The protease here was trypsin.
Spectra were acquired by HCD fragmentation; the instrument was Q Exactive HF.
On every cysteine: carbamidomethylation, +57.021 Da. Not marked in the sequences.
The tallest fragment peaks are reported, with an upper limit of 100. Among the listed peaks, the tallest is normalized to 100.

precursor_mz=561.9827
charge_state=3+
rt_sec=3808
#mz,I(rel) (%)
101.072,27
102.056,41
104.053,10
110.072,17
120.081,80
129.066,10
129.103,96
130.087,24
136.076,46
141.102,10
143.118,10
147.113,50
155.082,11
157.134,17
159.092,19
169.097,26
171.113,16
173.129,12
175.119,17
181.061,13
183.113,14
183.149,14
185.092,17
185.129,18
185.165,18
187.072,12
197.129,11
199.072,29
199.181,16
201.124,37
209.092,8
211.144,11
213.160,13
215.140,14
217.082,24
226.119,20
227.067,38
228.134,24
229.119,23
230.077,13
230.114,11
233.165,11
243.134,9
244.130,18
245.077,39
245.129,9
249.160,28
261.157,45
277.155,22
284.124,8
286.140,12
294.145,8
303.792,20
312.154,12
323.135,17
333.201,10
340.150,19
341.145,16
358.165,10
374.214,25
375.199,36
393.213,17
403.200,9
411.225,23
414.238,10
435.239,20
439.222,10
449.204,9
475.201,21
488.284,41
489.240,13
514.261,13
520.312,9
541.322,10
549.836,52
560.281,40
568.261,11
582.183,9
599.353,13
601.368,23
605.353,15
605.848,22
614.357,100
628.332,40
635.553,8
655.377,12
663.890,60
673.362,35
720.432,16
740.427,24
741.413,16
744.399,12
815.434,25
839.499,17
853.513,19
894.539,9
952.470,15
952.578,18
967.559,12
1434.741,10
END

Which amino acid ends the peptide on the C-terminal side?
K (lysine).

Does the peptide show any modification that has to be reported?
None.

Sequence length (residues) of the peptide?
A total of 14 residues.

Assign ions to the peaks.
147.113: y1 +K
261.157: y2 +N
375.199: y3 +N
488.284: y4 +L
601.368: y5 +I
549.836: y9++
614.357: y10++ +E
663.890: y11++ +V
720.432: y12++ +L
245.077: b2 +ED
358.165: b3 +L
655.377: b11++
129.103: y1-H2O
130.087: y1-NH3
244.130: y2-NH3
541.322: y9-NH3++
605.353: y10-H2O++
605.848: y10-NH3++
227.067: b2-H2O
340.150: b3-H2O
439.222: b4-H2O
568.261: b5-H2O
952.470: b8-H2O
102.056: a1
217.082: a2
514.261: EIRD internal

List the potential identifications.
EDLVEIRDIILNNK
Confidence: very high, 99%